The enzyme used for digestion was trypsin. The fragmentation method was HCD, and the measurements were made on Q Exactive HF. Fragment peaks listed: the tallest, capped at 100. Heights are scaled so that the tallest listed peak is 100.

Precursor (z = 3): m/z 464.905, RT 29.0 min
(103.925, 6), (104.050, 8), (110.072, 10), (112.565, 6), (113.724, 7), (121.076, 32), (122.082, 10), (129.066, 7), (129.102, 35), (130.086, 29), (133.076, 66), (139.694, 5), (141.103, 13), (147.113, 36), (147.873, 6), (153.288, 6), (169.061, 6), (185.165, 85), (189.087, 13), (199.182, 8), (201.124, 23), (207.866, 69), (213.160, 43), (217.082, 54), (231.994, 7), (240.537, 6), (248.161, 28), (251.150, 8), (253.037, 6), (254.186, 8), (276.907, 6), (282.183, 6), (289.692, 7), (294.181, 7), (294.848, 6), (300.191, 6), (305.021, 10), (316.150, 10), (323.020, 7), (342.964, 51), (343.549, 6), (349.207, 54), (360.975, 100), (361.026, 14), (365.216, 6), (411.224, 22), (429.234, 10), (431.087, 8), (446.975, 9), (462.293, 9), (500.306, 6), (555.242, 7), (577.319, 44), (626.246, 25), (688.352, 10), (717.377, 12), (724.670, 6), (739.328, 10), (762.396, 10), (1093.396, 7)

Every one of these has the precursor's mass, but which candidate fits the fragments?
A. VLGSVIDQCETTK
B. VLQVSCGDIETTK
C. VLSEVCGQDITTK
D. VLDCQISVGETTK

Option C.

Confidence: confident
Interpreted peaks:
y1-H2O+: 129.10
y1-NH3+: 130.09
y1+: 147.11
a2+: 185.17
b2+: 213.16
y2+: 248.16
b3-H2O+: 282.18
b3+: 300.19
internal SEV: 316.15
y3+: 349.21
b4-H2O+: 411.22
b4+: 429.23
y4+: 462.29
y5+: 577.32
y6-NH3+: 688.35
y7+: 762.40